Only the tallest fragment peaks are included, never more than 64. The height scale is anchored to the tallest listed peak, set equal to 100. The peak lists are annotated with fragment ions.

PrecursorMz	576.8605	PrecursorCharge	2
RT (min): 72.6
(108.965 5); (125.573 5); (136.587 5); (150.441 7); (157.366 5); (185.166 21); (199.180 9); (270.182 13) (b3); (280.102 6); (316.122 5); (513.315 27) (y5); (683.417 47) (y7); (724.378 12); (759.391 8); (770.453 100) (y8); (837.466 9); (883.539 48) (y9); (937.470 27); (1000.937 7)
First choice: VGILSGLGALPR, 90%
Mods: none
Molecular formula: C52H93N15O14
Calculated mass: 1151.7026 Da
Intensity explained: 64%
Backbone bonds with an ion: 4 of 11
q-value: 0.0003
Species: Homo sapiens
Neutral mass: 1151.706 Da

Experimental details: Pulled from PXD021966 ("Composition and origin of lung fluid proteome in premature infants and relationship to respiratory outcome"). The sample originates from Homo sapiens. The sample: material: tracheal aspirate; clinical group: intubated premature infant with lung injury. The protease used was trypsin. The peptide ions were fragmented by HCD; the mass spectrometer was Q Exactive.